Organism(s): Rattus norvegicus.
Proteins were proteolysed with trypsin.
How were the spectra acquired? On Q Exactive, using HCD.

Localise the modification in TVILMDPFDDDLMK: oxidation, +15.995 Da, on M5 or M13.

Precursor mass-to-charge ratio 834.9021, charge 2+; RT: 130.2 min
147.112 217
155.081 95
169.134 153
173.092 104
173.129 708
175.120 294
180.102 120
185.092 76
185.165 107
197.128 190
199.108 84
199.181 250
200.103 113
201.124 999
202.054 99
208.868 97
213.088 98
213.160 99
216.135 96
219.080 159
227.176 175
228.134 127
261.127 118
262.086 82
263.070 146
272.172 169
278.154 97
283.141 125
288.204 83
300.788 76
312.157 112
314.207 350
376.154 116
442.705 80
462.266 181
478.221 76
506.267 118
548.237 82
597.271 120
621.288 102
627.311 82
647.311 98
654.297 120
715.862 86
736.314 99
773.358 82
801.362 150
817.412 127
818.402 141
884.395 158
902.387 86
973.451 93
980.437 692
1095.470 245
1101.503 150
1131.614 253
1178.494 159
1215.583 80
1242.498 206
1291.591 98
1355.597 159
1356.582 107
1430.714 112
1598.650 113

Site = M5; peptide = TVILM(ox)DPFDDDLMK. It is M5, and not M13, that fits y4 at 506.267, y8 at 980.437 and y9 at 1095.470.

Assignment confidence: 0.90
Ions assigned: y1 (147.112), y2 (278.154), y4 (506.267), y5 (621.288), y6 (736.314), y8 (980.437), y9 (1095.470), y9²⁺ (548.237), y10 (1242.498), y11 (1355.597), b2 (201.124), b3 (314.207), y2-NH3 (261.127), y11-CH4SO (1291.591), a2 (173.129), internal DP-CO (185.092), internal VI-CO (185.165), internal IL-CO (199.181), internal DP (213.088), internal VI (213.160), internal IL (227.176), internal M(ox)D (263.070), internal LM(ox)D (376.154)